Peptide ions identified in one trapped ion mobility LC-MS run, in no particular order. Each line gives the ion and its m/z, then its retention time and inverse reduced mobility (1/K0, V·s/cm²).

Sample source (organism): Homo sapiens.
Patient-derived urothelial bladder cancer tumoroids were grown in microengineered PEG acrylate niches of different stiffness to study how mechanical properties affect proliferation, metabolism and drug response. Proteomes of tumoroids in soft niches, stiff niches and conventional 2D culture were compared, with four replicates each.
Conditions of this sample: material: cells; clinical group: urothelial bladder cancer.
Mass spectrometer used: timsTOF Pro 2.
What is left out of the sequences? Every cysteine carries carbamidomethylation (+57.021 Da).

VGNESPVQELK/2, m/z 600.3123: 16.4 min, 1/K0 0.862
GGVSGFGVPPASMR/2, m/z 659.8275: 27.2 min, 1/K0 0.908
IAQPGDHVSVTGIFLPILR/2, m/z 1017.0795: 40.5 min, 1/K0 1.165
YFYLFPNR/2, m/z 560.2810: 35.0 min, 1/K0 0.856
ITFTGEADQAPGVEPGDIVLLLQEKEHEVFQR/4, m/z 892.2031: 42.0 min, 1/K0 1.038
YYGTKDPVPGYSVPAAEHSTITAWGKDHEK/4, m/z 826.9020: 23.8 min, 1/K0 1.034
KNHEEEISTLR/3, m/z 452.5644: 9.3 min, 1/K0 0.756
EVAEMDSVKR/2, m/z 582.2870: 9.6 min, 1/K0 0.850
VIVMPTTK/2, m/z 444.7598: 17.8 min, 1/K0 0.756
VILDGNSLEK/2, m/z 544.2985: 19.8 min, 1/K0 0.868
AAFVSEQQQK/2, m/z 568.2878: 10.1 min, 1/K0 0.854
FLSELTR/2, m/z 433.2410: 18.0 min, 1/K0 0.759
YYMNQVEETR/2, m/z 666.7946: 16.0 min, 1/K0 0.910
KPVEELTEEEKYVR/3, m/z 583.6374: 17.0 min, 1/K0 0.846
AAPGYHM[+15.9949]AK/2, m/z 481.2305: 5.2 min, 1/K0 0.791
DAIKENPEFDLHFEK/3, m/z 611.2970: 26.5 min, 1/K0 0.833
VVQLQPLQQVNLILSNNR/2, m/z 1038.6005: 40.5 min, 1/K0 1.170
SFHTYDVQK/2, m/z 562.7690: 10.9 min, 1/K0 0.857
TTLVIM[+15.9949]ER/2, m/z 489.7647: 17.1 min, 1/K0 0.802
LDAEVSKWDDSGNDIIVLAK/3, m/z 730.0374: 33.3 min, 1/K0 0.955
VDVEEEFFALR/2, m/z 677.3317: 38.3 min, 1/K0 0.915
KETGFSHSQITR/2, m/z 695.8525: 7.8 min, 1/K0 0.919
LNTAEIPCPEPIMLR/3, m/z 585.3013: 30.8 min, 1/K0 0.814
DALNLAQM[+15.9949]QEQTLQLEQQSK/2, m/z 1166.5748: 30.5 min, 1/K0 1.221
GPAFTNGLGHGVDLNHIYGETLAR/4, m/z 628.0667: 32.4 min, 1/K0 0.900
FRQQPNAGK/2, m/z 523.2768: 5.2 min, 1/K0 0.807
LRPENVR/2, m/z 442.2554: 6.8 min, 1/K0 0.788
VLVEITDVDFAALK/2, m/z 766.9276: 39.4 min, 1/K0 1.022
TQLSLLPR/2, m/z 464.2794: 27.2 min, 1/K0 0.786
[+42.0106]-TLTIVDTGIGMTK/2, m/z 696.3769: 39.9 min, 1/K0 0.972
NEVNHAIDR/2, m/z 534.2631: 6.9 min, 1/K0 0.827
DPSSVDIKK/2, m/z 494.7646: 8.1 min, 1/K0 0.778
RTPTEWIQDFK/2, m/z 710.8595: 29.2 min, 1/K0 0.945
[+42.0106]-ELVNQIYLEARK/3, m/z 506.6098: 30.3 min, 1/K0 0.769